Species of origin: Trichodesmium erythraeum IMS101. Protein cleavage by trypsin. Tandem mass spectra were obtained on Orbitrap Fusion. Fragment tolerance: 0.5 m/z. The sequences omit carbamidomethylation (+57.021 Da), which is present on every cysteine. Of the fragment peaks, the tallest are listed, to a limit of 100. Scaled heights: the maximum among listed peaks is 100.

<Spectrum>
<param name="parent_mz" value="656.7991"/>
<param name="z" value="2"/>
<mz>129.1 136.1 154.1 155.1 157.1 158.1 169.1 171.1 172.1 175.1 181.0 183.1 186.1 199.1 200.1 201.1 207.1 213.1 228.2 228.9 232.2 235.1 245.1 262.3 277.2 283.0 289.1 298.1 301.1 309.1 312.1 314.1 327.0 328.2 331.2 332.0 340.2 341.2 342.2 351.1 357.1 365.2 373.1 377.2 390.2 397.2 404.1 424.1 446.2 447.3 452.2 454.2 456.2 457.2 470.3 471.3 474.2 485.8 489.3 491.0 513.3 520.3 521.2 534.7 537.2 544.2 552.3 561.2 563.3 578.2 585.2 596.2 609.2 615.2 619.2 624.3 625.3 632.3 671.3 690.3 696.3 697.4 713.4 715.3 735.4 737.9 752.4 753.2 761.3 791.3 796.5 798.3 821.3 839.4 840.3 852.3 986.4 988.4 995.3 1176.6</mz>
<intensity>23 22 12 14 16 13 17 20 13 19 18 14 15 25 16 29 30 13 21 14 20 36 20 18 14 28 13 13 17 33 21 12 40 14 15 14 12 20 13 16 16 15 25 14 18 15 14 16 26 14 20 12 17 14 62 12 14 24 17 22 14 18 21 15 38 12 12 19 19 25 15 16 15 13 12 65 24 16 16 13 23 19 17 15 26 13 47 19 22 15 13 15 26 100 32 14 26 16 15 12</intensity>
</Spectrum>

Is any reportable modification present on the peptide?
The answer is yes: cyclisation to pyroglutamate on the N-terminus.

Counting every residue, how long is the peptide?
The peptide has 11 residues.

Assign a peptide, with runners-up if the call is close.
[-17.0265]-QTNFSQSFQSR
Posterior probability: 99%

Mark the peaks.
157.1 y1-H2O; 175.1 y1; 213.1 b2; 245.1 y2-NH3; 262.3 y2; 309.1 b3-H2O; 327.0 b3; 373.1 y3-NH3; 390.2 y3; 446.2 a4; 456.2 b4-H2O; 474.2 b4; 520.3 y4-NH3; 537.2 y4; 544.2 b5-NH3; 561.2 b5; 624.3 y5; 625.3 y5 iso1; 752.4 y6; 753.2 y6 iso1; 821.3 y7-H2O; 839.4 y7; 840.3 y7 iso1; 986.4 y8

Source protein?
Uncharacterized protein (Tery_3189, Q10ZL1), residues 39 to 49.

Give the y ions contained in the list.
y1, y2, y3, y4, y5, y6, y7 and y8.

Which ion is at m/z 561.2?
The peak at m/z 561.2 belongs to b5, i.e. the first 5 residues (QTNFS), charge 1+.